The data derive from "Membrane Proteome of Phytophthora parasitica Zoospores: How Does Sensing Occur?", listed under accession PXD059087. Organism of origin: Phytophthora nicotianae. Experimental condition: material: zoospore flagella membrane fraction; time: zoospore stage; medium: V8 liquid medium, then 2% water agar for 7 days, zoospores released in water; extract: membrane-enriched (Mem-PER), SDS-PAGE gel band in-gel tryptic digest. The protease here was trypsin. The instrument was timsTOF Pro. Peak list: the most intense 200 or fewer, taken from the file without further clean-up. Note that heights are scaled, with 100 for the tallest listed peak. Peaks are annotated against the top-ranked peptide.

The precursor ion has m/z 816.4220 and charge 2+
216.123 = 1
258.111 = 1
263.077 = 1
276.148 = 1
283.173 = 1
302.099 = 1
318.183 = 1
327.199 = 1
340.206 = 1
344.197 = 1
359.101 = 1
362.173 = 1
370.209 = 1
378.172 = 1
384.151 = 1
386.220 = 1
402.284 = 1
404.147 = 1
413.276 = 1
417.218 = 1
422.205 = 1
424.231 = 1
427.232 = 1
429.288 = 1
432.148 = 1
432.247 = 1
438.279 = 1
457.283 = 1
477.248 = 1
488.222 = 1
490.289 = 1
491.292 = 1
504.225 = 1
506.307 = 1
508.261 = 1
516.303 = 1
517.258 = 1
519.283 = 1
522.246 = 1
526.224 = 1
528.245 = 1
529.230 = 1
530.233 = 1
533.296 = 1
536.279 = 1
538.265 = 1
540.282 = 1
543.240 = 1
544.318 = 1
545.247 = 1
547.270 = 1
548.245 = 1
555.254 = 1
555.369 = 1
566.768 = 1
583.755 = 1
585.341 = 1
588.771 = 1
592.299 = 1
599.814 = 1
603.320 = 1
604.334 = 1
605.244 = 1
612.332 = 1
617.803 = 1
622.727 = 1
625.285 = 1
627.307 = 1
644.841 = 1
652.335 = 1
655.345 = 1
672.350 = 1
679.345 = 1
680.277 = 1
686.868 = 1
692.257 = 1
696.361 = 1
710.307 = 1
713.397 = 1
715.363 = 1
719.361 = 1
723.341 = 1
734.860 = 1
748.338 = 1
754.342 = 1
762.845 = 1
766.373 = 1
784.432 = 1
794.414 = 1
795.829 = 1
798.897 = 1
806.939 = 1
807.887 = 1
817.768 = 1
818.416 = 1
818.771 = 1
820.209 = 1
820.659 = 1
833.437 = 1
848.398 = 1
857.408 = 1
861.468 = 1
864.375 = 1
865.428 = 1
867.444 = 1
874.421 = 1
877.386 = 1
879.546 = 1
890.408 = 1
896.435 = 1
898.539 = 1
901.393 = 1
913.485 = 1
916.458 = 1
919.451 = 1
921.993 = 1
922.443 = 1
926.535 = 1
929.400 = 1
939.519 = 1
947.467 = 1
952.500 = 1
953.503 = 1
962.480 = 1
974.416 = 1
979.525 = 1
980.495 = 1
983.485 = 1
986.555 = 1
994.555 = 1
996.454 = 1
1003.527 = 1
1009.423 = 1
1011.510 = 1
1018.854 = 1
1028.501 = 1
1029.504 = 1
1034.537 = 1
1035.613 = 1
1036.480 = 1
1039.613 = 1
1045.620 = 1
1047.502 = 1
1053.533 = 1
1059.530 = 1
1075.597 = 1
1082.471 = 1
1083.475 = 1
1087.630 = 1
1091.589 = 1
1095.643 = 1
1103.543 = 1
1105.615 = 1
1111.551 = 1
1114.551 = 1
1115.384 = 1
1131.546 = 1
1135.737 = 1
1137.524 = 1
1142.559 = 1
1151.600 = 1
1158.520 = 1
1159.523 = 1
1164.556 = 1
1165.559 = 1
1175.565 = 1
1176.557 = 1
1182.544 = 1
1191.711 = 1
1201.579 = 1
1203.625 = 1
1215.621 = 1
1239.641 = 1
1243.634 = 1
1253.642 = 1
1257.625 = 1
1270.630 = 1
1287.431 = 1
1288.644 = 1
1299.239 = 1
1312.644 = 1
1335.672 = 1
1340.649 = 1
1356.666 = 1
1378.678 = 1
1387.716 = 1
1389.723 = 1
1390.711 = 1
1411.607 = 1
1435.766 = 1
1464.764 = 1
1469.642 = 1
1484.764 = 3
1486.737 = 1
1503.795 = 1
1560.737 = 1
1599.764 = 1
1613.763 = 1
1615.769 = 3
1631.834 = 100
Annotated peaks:
* 432.247 = y(4)
* 533.296 = y(5) +T
* 604.334 = y(6) +A
* 719.361 = y(7) +D
* 848.398 = y(8) +Q[+0.9840]
* 919.451 = y(9) +A
* 1047.502 = y(10) +Q
* 1175.565 = y(11) +Q
* 1288.644 = y(12) +L
* 1387.716 = y(13) +V
* 1484.764 = y(14) +P
* 344.197 = b(3) +FPV
* 457.283 = b(4) +L
* 585.341 = b(5) +Q
* 713.397 = b(6) +Q
* 784.432 = b(7) +A
* 913.485 = b(8) +Q[+0.9840]
* 1028.501 = b(9) +D
* 1257.625 = b(12) +ATG
* 1356.666 = b(13) +V
* 1158.520 = y(11)-NH3
* 1270.630 = y(12)-H2O
* 696.361 = b(6)-NH3
* 429.288 = a(4)
* 1631.834 = parent
* 1029.504 = b(9) isotope
* 1159.523 = y(11)-NH3 isotope
Potential peptides:
1. FPVLQQAQ[+0.9840]DATGVEK 0.80
Precursor neutral mass: 1630.829 Da